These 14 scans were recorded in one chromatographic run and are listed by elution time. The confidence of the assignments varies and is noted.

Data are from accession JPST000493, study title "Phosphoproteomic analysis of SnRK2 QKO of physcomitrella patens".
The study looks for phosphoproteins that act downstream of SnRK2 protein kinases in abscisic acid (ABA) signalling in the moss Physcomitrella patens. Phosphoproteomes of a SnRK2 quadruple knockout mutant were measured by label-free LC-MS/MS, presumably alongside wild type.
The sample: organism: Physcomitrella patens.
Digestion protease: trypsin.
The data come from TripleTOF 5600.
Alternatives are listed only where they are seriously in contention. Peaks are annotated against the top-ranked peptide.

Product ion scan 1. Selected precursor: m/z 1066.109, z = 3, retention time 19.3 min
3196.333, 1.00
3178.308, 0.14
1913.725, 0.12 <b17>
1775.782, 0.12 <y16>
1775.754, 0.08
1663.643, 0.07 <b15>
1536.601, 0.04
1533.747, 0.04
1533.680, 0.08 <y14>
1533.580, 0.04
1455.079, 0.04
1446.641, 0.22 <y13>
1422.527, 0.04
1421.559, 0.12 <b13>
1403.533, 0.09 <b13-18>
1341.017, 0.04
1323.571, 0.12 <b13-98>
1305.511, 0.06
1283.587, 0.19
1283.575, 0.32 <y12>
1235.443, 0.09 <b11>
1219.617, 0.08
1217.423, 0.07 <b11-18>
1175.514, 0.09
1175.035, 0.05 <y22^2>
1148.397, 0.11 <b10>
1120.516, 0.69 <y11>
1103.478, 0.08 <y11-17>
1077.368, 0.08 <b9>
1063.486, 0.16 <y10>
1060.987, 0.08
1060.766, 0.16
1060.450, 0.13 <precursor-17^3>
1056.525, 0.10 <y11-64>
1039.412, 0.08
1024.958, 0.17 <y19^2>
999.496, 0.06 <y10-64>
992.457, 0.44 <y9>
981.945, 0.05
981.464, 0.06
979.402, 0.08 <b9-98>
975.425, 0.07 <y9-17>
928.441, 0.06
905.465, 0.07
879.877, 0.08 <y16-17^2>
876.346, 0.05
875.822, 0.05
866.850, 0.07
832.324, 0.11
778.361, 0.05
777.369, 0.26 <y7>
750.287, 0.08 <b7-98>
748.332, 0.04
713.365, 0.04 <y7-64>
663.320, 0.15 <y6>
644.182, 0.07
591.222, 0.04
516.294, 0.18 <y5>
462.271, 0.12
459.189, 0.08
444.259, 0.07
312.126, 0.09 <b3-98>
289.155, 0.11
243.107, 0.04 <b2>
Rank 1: NQS(+79.97)FSGM(+15.99)TQASSVNQSYYGASQNM(+15.99)GGINR
Chance of being right: 0.60
Other candidates: NQSFS(+79.97)GM(+15.99)TQASSVNQSYYGASQNM(+15.99)GGINR 0.40

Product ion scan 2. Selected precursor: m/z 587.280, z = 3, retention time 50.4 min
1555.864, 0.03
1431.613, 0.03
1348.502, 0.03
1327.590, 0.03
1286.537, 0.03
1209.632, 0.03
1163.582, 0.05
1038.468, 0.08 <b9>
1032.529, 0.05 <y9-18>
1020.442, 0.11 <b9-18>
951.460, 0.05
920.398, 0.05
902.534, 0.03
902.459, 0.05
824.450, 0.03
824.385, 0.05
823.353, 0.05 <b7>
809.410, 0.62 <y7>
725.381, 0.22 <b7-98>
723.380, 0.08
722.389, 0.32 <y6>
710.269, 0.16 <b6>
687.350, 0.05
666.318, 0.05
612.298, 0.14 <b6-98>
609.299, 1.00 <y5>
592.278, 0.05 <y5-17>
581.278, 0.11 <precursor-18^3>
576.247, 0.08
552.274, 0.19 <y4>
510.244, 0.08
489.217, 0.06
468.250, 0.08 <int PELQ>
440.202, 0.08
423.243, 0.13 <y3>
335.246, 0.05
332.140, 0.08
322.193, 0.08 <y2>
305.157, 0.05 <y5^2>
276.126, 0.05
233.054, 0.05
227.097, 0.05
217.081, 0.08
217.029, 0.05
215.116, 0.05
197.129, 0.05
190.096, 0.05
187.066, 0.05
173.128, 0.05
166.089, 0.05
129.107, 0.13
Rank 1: SKST(+79.97)PELQSLGETFR
Chance of being right: 0.50
Other candidates: SKS(+79.97)TPELQSLGETFR 0.30; S(+79.97)KSTPELQSLGETFR 0.15

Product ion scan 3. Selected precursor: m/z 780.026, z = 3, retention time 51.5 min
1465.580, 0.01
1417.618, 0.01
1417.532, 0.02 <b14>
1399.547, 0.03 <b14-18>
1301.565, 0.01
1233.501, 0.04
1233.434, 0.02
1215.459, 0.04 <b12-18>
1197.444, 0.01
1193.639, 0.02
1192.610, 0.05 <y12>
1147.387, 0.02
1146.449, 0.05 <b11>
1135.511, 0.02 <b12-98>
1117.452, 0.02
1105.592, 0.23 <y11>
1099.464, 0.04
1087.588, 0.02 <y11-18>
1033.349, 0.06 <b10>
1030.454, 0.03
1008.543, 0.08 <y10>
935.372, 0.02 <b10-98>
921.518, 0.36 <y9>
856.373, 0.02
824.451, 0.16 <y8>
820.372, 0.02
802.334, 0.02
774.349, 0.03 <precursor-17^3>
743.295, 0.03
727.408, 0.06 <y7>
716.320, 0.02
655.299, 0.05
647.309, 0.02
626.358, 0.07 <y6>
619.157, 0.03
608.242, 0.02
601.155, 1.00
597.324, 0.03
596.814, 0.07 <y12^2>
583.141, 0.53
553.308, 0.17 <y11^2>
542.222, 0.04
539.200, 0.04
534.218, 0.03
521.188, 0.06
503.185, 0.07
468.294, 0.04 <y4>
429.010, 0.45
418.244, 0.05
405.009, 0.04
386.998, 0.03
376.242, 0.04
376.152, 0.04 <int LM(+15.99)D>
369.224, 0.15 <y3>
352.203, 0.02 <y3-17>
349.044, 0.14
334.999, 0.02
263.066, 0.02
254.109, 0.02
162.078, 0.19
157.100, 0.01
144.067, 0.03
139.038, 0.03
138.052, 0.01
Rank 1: S(+79.97)SSSASALM(+15.99)DLSPSPPTSAVPPR
Chance of being right: 0.25
Other candidates: SSSSAS(+79.97)ALM(+15.99)DLSPSPPTSAVPPR 0.25; SSSS(+79.97)ASALM(+15.99)DLSPSPPTSAVPPR 0.15; SSS(+79.97)SASALM(+15.99)DLSPSPPTSAVPPR 0.10

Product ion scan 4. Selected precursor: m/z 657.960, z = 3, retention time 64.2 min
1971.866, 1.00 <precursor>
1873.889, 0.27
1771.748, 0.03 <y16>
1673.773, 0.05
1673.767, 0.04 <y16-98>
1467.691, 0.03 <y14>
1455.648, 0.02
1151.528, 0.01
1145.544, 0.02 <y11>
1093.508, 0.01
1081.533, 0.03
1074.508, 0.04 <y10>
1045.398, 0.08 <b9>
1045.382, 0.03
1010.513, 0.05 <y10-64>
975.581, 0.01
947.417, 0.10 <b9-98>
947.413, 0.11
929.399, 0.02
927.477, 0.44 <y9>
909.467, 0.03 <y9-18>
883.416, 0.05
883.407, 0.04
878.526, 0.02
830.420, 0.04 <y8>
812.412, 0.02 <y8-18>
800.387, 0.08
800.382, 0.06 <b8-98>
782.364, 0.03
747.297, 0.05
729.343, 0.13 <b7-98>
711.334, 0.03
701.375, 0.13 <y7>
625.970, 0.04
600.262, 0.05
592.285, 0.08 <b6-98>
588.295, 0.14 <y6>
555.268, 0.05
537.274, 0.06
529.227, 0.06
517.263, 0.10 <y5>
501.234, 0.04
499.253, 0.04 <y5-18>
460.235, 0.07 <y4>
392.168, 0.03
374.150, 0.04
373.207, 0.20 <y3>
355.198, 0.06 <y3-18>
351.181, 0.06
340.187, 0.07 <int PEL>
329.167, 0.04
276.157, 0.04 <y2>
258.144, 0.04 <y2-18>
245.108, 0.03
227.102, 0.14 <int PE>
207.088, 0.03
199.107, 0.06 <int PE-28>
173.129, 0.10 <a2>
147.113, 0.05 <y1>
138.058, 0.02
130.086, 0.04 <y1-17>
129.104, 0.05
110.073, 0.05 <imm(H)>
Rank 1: TVS(+79.97)HGQHAM(+15.99)PELAGSPEK
Chance of being right: 0.85
Other candidates: T(+79.97)VSHGQHAM(+15.99)PELAGSPEK 0.15

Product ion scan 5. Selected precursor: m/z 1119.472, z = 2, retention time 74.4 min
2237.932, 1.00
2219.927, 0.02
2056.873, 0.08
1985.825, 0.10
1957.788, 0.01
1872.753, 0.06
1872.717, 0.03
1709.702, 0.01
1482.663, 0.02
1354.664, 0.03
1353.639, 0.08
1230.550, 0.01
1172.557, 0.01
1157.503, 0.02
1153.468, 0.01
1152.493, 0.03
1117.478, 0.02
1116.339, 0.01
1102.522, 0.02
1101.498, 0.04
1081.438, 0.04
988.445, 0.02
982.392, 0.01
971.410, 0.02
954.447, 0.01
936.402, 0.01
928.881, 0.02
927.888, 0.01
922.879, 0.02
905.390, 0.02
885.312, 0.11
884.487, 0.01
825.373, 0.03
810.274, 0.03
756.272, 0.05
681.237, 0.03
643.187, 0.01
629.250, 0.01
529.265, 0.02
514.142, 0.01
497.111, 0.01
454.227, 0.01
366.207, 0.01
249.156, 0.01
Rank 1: unassigned

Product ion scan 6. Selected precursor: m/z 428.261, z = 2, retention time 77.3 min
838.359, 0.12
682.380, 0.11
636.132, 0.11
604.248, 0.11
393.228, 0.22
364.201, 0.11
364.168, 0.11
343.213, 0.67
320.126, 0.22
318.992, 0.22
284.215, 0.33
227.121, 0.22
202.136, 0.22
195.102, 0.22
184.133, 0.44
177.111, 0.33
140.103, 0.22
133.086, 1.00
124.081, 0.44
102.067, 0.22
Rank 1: none found

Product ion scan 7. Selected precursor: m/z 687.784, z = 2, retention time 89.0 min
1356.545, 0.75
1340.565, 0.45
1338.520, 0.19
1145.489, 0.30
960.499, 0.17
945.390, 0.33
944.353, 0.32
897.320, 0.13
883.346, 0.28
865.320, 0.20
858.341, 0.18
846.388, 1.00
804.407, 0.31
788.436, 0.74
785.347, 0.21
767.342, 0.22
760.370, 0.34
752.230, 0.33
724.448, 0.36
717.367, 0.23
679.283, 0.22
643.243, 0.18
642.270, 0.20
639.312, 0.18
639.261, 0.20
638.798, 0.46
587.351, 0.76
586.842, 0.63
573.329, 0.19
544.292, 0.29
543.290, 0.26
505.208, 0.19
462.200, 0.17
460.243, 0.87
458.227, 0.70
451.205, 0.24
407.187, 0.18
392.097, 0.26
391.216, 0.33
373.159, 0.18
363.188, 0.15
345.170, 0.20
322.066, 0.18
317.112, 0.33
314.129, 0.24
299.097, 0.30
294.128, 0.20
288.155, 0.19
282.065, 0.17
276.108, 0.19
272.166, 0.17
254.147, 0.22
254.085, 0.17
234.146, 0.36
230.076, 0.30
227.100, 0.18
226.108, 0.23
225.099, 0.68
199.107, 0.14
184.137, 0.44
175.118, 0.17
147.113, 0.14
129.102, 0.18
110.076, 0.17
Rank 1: unidentified

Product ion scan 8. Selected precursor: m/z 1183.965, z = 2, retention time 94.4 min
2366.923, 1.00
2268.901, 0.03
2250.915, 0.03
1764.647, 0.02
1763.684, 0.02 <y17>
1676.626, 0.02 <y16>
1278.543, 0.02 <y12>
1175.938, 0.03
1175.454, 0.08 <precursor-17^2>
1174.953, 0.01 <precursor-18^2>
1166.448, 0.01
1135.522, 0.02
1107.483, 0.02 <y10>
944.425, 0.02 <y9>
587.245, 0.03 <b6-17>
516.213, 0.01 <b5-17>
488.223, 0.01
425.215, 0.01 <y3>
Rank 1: QM(+15.99)SGLASSGSS(+79.97)GNYGNSSSSSYR
Chance of being right: 0.30
Other candidates: QM(+15.99)SGLASSGS(+79.97)SGNYGNSSSSSYR 0.30; QM(+15.99)SGLASS(+79.97)GSSGNYGNSSSSSYR 0.25

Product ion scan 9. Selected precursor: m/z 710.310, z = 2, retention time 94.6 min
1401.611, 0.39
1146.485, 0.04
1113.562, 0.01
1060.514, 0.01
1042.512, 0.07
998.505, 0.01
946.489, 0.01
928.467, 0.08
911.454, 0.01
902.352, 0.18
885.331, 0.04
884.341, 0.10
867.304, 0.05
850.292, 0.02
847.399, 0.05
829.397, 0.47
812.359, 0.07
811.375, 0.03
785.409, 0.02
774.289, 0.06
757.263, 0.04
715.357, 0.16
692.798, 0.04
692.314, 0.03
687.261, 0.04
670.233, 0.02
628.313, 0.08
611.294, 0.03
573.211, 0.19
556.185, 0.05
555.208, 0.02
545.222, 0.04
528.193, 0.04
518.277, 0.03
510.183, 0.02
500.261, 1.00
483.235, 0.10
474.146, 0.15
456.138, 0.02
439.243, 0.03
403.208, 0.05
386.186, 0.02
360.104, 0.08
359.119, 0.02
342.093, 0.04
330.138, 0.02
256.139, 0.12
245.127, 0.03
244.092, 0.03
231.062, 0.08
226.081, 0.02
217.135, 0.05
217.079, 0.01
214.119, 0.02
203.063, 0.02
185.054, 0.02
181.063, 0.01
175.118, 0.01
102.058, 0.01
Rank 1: no confident match

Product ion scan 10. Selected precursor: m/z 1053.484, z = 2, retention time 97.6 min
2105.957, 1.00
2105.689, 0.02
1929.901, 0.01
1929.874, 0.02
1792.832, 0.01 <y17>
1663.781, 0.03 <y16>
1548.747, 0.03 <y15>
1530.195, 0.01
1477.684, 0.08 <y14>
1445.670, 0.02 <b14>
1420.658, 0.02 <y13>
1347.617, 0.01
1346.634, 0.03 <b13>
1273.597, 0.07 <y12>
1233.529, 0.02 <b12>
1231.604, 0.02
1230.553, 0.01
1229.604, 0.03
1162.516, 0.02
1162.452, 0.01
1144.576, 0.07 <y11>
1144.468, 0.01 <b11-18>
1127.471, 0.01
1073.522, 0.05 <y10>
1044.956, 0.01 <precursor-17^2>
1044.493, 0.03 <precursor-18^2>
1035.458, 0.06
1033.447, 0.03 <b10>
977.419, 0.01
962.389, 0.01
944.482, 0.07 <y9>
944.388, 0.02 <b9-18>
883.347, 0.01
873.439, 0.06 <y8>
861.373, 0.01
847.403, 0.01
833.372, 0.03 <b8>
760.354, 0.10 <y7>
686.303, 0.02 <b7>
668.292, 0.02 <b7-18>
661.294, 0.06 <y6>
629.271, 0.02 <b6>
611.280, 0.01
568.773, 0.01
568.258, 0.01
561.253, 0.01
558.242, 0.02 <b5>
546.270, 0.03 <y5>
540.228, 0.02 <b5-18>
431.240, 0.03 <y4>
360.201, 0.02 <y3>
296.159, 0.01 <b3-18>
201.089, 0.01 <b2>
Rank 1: EAIEDAGFEAEAIVDDAGQR
Chance of being right: 0.99

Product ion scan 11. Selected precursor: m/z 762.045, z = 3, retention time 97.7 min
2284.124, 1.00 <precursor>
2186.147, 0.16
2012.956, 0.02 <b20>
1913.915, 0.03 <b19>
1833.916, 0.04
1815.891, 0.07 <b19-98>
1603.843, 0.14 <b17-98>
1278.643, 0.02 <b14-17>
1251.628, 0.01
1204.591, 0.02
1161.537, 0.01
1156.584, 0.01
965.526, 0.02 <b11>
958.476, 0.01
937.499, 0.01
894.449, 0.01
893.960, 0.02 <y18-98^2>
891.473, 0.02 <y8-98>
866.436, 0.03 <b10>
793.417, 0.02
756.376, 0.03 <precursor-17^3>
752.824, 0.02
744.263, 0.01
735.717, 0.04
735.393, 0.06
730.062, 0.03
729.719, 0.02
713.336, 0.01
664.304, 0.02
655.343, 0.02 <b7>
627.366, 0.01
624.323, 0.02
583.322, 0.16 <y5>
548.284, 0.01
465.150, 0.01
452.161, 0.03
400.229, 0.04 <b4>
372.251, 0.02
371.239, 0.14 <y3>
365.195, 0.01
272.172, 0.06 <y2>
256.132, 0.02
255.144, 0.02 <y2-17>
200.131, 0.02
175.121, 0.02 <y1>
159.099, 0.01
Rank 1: VGSRPGTPGGVSSRPQT(+79.97)PDVPR
Chance of being right: 0.85

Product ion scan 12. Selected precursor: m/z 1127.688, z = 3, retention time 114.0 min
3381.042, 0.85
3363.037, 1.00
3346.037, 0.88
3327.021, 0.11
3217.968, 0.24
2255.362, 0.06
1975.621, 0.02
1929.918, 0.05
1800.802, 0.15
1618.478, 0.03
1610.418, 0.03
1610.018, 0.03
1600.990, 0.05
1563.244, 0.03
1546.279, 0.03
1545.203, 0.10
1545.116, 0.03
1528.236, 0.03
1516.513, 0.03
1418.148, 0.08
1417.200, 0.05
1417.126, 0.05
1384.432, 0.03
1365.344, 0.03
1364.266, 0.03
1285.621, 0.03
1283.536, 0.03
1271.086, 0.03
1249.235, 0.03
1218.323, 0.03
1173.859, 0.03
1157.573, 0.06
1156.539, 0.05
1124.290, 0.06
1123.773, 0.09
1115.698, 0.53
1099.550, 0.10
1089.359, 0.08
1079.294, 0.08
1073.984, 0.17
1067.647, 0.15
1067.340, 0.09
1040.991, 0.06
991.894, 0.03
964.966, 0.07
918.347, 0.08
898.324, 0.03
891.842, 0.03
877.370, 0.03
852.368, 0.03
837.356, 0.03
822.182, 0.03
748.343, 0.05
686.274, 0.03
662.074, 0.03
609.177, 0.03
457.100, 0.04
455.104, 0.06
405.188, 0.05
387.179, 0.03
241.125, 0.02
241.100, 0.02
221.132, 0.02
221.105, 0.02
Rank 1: unidentified

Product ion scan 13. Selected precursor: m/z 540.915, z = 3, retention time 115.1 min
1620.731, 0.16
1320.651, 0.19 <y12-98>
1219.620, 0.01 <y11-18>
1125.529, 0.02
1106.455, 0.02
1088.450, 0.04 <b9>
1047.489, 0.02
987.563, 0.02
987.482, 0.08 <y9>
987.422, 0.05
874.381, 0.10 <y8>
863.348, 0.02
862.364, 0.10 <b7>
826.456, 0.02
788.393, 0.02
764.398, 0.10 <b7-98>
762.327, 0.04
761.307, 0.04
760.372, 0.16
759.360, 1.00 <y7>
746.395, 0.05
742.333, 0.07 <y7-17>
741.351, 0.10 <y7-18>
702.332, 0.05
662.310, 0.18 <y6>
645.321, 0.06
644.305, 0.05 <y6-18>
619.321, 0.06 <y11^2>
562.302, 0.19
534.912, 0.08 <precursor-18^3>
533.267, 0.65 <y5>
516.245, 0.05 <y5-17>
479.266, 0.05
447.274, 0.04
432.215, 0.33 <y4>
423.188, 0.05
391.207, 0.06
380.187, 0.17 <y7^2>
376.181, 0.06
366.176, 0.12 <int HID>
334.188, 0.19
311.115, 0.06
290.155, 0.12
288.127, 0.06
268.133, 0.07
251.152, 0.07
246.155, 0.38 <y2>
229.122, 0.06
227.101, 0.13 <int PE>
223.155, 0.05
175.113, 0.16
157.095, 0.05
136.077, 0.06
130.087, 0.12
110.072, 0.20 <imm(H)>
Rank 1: TTT(+79.97)IHIDPETGEAR
Chance of being right: 0.50
Other candidates: T(+79.97)TTIHIDPETGEAR 0.30; TT(+79.97)TIHIDPETGEAR 0.15

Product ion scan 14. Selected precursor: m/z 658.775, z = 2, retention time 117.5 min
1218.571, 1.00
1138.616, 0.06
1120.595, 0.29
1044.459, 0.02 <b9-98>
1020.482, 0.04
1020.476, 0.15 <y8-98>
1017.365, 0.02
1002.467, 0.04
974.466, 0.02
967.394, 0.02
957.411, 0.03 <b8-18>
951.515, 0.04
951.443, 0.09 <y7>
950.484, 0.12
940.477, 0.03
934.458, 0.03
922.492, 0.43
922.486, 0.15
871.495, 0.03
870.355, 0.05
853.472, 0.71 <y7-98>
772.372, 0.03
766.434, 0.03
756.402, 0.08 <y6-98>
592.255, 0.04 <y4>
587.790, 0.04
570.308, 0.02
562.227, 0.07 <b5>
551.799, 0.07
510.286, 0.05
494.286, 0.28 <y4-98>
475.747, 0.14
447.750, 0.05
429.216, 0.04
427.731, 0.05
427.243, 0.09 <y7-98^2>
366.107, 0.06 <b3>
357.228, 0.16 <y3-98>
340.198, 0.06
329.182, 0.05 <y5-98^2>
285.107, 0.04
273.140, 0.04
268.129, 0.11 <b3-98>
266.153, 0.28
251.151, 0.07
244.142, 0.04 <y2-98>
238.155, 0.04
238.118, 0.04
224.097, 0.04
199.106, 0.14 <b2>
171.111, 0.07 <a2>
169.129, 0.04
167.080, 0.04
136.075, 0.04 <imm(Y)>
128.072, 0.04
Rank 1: TPS(+79.97)PVYHLS(+79.97)R
Chance of being right: 0.99